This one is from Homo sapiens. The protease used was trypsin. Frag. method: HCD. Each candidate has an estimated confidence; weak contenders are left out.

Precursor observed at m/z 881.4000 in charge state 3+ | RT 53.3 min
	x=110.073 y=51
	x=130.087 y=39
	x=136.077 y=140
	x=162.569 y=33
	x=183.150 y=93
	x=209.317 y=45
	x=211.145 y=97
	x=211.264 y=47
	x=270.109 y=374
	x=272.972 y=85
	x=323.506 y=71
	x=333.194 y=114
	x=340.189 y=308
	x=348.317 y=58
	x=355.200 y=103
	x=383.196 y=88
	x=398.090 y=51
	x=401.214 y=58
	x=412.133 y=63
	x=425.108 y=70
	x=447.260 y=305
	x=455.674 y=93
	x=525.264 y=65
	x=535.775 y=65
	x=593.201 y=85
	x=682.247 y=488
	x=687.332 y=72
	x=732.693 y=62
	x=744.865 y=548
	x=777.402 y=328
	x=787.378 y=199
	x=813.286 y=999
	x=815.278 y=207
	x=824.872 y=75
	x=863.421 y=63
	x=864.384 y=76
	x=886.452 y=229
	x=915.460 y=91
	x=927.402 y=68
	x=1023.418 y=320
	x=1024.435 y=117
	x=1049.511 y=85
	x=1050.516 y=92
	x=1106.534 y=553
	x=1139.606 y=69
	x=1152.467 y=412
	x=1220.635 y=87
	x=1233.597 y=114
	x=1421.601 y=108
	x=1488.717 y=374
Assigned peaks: [(333.19, "y2 +WK"), (787.38, "y6"), (886.45, "y7 +V"), (1049.51, "y8 +Y"), (525.26, "y8++"), (1106.53, "y9 +G"), (1488.72, "y13"), (744.87, "y13++"), (130.09, "y1-NH3"), (687.33, "y12-H2O++"), (270.11, "int. PGD"), (340.19, "int. PIE"), (383.20, "int. PGDI"), (110.07, "imm. H"), (136.08, "imm. Y"), (1050.52, "y8 isotope")]
Putative IDs:
1. HC(cam)QSVAMPIEPGDIGYVDTTHWK via the M+1 peak (confidence 0.65)
2. HC(cam)Q(deam)SVAMPIEPGDIGYVDTTHWK (confidence 0.25)
From protein: Bombesin receptor-activated protein C6orf89 (C6orf89, Q6UWU4); Taxon: Homo sapiens; Measured neutral mass: 2641.178 Da (M+1 peak)